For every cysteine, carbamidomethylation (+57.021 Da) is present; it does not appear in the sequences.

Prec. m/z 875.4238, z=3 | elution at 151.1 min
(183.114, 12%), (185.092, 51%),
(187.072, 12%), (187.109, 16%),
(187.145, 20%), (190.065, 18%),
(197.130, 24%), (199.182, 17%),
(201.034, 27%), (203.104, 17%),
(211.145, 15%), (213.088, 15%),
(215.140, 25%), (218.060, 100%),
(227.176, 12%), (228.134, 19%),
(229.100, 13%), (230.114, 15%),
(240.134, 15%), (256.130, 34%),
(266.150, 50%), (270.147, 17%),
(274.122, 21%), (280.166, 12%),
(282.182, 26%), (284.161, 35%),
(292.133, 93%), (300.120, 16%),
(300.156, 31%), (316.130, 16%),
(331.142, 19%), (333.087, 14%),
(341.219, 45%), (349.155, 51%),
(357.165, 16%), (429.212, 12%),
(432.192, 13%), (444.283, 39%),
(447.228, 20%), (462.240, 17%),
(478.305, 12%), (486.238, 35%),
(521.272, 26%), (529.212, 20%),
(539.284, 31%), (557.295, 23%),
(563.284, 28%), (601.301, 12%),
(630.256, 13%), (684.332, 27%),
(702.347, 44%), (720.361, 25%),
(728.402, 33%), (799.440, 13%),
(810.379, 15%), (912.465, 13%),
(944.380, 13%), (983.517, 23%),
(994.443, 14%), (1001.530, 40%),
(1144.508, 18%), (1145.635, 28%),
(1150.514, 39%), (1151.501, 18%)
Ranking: {"TTAPSVYPLAPVCGDTTGSSVTLGCL": "90%"}
Formula: C112H182N28O40S2; Intensity explained: 46%; Bond coverage: 8 of 25; Measured neutral mass: 2623.250 Da; Stretches of unproven order: A3-V6, P8-A10, P11-V21, C25-L26
Annotated peaks: 185.092 b2-H2O; 203.104 b2; 256.130 b3-H2O; 266.150 int PSV-H2O; 270.147 int TAP; 274.122 y2-H2O; 282.182 int PLA; 284.161 int PSV; 292.133 y2; 331.142 y3-H2O; 333.087 int CGD; 349.155 y3; 432.192 int TLGC; 447.228 int PSVY; 462.240 y4; 478.305 int PLAPV; 529.212 int PVCGD; 539.284 b6-H2O; 557.295 b6; 563.284 y5; 630.256 int PVCGDT; 702.347 b7-H2O; 720.361 b7; 983.517 b10-H2O; 1001.530 b10

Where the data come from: Peptides were produced with trypsin as the protease. Data were collected with HCD fragmentation on Q Exactive HF.